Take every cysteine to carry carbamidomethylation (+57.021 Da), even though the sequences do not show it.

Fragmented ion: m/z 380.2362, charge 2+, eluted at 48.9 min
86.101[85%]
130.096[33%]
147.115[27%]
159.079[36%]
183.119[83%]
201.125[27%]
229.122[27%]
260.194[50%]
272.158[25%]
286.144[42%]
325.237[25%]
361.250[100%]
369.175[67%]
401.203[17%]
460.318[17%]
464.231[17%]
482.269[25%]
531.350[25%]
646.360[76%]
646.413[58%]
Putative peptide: LDAVTLK
Confidence in the match: high, 98%
Mods: none | Chemical formula: C34H62N8O11 | Precursor mass error: +5.3 ppm | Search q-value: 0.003 | Neutral mass: 758.458 Da
Annotation:
  147.115 y1
  260.194 y2
  361.250 y3
  460.318 y4
  531.350 y5
  229.122 b2
  482.269 b5-H2O
  201.125 a2
  272.158 a3
  286.144 int DAV

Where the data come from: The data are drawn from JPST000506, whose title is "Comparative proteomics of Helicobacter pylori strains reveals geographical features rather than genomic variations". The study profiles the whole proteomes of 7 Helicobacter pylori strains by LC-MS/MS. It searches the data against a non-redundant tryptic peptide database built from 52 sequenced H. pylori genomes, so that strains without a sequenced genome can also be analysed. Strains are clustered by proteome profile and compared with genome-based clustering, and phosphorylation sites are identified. The digest was prepared with trypsin.